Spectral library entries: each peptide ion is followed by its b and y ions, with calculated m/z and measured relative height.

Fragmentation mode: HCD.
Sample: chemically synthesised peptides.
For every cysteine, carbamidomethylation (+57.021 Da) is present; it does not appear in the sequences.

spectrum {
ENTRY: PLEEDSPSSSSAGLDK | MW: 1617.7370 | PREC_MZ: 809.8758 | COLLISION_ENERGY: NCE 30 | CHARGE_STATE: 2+
[147.113,25] "y1"
[211.144,80] "b2"
[262.140,26] "y2"
[340.187,62] "b3"
[375.224,7] "y3"
[432.245,32] "y4"
[469.229,36] "b4"
[474.735,11] "y10²⁺"
[503.282,46] "y5"
[518.251,5] "y11²⁺"
[584.256,38] "b5"
[590.314,21] "y6"
[671.288,19] "b6"
[677.346,21] "y7"
[764.378,17] "y8"
[851.411,16] "y9"
[948.463,100] "y10"
[1035.495,49] "y11"
[1150.522,32] "y12"
[1279.565,30] "y13"
[1408.607,43] "y14"
}

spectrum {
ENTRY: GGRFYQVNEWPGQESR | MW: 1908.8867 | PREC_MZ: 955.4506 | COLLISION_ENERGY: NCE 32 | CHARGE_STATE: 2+
[175.119,47] "y1"
[262.151,100] "y2"
[271.151,32] "b3"
[576.274,15] "y5"
[673.326,99] "y6"
[709.342,10] "b6"
[859.406,73] "y7"
[922.453,10] "b8"
[1051.496,85] "b9"
[1102.491,46] "y9"
[1201.560,25] "y10"
[1237.575,59] "b10"
[1492.682,17] "y12"
[1639.750,16] "y13"
[1648.750,25] "b14"
}

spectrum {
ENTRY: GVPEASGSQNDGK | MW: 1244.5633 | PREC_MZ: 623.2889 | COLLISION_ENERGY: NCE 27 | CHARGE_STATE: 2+
[147.113,1] "y1"
[157.097,1] "b2"
[204.134,2] "y2"
[254.150,1] "b3"
[319.161,1] "y3"
[383.193,1] "b4"
[432.196,1] "y9²⁺"
[433.204,1] "y4"
[454.230,1] "b5"
[496.718,1] "y10²⁺"
[541.262,1] "b6"
[545.244,100] "y11²⁺"
[561.263,1] "y5"
[594.778,1] "y12²⁺"
[598.283,1] "b7"
[648.295,1] "y6"
[705.316,3] "y7"
[792.348,4] "y8"
[813.374,1] "b9"
[863.385,7] "y9"
[992.428,2] "y10"
[1042.444,1] "b11"
[1089.481,4] "y11"
}

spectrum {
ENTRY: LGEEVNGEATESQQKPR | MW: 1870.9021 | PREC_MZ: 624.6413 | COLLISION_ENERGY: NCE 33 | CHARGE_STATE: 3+
[171.113,44] "b2"
[175.119,6] "y1"
[272.172,60] "y2"
[300.155,29] "b3"
[372.212,7] "y6²⁺"
[400.267,16] "y3"
[429.198,23] "b4"
[436.733,4] "y7²⁺"
[487.257,14] "y8²⁺"
[522.775,27] "y9²⁺"
[528.325,12] "y4"
[587.297,11] "y10²⁺"
[615.807,56] "y11²⁺"
[642.309,1] "b6"
[656.384,9] "y5"
[672.829,100] "y12²⁺"
[699.331,1] "b7"
[722.363,59] "y13²⁺"
[743.416,32] "y6"
[786.884,36] "y14²⁺"
[828.373,1] "b8"
[849.402,1] "b16²⁺"
[851.406,20] "y15²⁺"
[872.458,23] "y7"
[879.916,73] "y16²⁺"
[899.411,1] "b9"
[973.506,29] "y8"
[1044.543,29] "y9"
[1173.586,6] "y10"
[1230.607,14] "y11"
[1344.650,10] "y12"
[1443.719,1] "y13"
}

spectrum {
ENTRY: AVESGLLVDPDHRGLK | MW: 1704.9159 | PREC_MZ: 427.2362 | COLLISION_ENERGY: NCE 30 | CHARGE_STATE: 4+
[147.113,12] "y1"
[159.113,9] "y3²⁺"
[171.113,12] "b2"
[300.155,3] "b3"
[305.693,15] "y5²⁺"
[317.218,2] "y3"
[363.206,5] "y6²⁺"
[387.187,4] "b4"
[411.733,100] "y7²⁺"
[444.209,6] "b5"
[469.246,37] "y8²⁺"
[473.319,2] "y4"
[518.780,41] "y9²⁺"
[557.293,11] "b6"
[575.322,22] "y10²⁺"
[610.378,22] "y5"
[670.377,3] "b7"
[725.405,6] "y6"
[822.458,19] "y7"
[937.485,5] "y8"
[1036.553,2] "y9"
}

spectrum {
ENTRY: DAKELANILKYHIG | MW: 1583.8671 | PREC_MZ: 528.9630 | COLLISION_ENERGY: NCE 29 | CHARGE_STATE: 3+
[187.071,7] "b2"
[189.123,33] "y2"
[279.150,1] "b5²⁺"
[309.174,4] "y5²⁺"
[314.669,1] "b6²⁺"
[315.166,4] "b3"
[326.182,12] "y3"
[365.716,13] "y6²⁺"
[371.690,12] "b7²⁺"
[422.258,7] "y7²⁺"
[428.232,6] "b8²⁺"
[444.209,9] "b4"
[479.279,8] "y8²⁺"
[489.246,19] "y4"
[514.798,11] "y9²⁺"
[557.293,12] "b5"
[571.340,16] "y10²⁺"
[617.341,41] "y5"
[628.330,13] "b6"
[630.353,3] "b11²⁺"
[635.861,47] "y11²⁺"
[698.883,100] "b12²⁺"
[699.909,36] "y12²⁺"
[730.425,36] "y6"
[735.427,2] "y13²⁺"
[742.373,27] "b7"
[843.509,5] "y7"
[855.457,12] "b8"
[957.552,2] "y8"
[968.541,3] "b9"
[1028.589,1] "y9"
}

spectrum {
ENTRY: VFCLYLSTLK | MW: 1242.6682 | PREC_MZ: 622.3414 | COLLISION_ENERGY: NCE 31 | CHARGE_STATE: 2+
[147.113,7] "y1"
[247.144,27] "b2"
[260.197,7] "y2"
[361.245,10] "y3"
[407.175,22] "b3"
[448.277,24] "y4"
[499.273,10] "y8²⁺"
[520.259,2] "b4"
[561.361,23] "y5"
[572.807,6] "y9²⁺"
[724.424,64] "y6"
[837.508,54] "y7"
[997.539,100] "y8"
[1144.607,18] "y9"
}

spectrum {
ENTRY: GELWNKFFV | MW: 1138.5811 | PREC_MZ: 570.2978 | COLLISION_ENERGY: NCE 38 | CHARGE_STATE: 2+
[118.086,43] "y1"
[187.071,100] "b2"
[265.155,47] "y2"
[486.235,15] "b4"
[540.318,25] "y4"
[600.278,7] "b5"
[654.361,23] "y5"
[728.373,5] "b6"
[875.441,37] "b7"
[1022.509,5] "b8"
}

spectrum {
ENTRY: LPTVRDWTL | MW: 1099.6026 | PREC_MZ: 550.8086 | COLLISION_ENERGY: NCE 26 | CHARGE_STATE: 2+
[132.102,12] "y1"
[211.144,9] "b2"
[233.150,5] "y2"
[312.192,2] "b3"
[419.229,3] "y3"
[434.737,3] "b7²⁺"
[445.740,1] "y7²⁺"
[485.261,19] "b8²⁺"
[494.267,100] "y8²⁺"
[682.388,2] "b6"
[690.357,6] "y5"
[789.425,6] "y6"
[868.468,9] "b7"
[890.473,39] "y7"
[969.515,11] "b8"
[987.526,26] "y8"
}

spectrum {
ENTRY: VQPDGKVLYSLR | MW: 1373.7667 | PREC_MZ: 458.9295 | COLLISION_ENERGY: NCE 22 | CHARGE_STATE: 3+
[175.119,1] "y1"
[228.134,18] "b2"
[269.653,1] "y4²⁺"
[288.203,1] "y2"
[326.195,1] "y5²⁺"
[375.235,1] "y3"
[419.245,1] "b8²⁺"
[439.777,1] "y7²⁺"
[440.214,1] "b4"
[468.287,5] "y8²⁺"
[525.801,2] "y9²⁺"
[538.298,2] "y4"
[574.327,100] "y10²⁺"
[625.330,1] "b6"
[638.356,1] "y11²⁺"
[651.382,2] "y5"
[724.399,1] "b7"
[750.451,2] "y6"
[878.546,1] "y7"
[935.567,1] "y8"
[1050.594,1] "y9"
}

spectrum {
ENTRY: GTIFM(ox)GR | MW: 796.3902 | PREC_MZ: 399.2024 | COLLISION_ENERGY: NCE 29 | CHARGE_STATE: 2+
[159.076,15] "b2"
[175.119,4] "y1"
[232.140,12] "y2"
[263.626,6] "y4²⁺"
[272.160,1] "b3"
[320.168,6] "y5²⁺"
[379.176,28] "y3"
[526.244,100] "y4"
[639.328,28] "y5"
}

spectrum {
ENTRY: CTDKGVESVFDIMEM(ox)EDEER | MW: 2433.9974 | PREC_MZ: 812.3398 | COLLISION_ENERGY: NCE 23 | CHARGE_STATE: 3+
[175.119,9] "y1"
[304.162,10] "y2"
[412.658,2] "y6²⁺"
[433.204,8] "y3"
[439.190,5] "b8²⁺"
[477.179,7] "y7²⁺"
[488.724,11] "b9²⁺"
[542.700,23] "y8²⁺"
[548.231,12] "y4"
[562.258,8] "b10²⁺"
[599.242,10] "y9²⁺"
[619.772,100] "b11²⁺"
[656.755,5] "y10²⁺"
[661.297,8] "b6"
[676.314,34] "b12²⁺"
[677.274,17] "y5"
[730.289,11] "y11²⁺"
[741.834,8] "b13²⁺"
[790.340,12] "b7"
[806.355,15] "b14²⁺"
[824.309,31] "y6"
[877.372,11] "b8"
[879.873,2] "b15²⁺"
[944.394,5] "b16²⁺"
[953.352,57] "y7"
[976.440,25] "b9"
[1001.908,2] "b17²⁺"
[1084.392,55] "y8"
[1123.509,7] "b10"
[1197.476,9] "y9"
[1238.536,27] "b11"
[1312.503,11] "y10"
[1351.620,11] "b12"
[1459.572,7] "y11"
[1482.660,2] "b13"
}

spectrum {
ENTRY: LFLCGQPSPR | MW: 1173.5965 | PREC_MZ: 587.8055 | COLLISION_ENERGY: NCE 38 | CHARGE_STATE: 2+
[175.119,6] "y1"
[261.160,54] "b2"
[272.172,11] "y2"
[359.204,3] "y3"
[374.244,3] "b3"
[401.187,1] "y7²⁺"
[456.257,61] "y4"
[584.315,6] "y5"
[641.337,60] "y6"
[801.367,100] "y7"
[914.451,86] "y8"
[1061.520,12] "y9"
}

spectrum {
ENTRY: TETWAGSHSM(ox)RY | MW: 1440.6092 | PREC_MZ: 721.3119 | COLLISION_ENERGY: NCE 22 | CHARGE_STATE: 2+
[182.081,30] "y1"
[231.098,24] "b2"
[332.145,22] "b3"
[485.218,12] "y3"
[555.743,27] "y9²⁺"
[572.250,26] "y4"
[589.262,23] "b5"
[606.267,100] "y10²⁺"
[630.775,67] "b11²⁺"
[670.788,12] "y11²⁺"
[853.362,66] "y7"
[870.374,14] "b8"
[924.399,53] "y8"
[1110.479,14] "y9"
[1211.526,14] "y10"
[1260.543,24] "b11"
}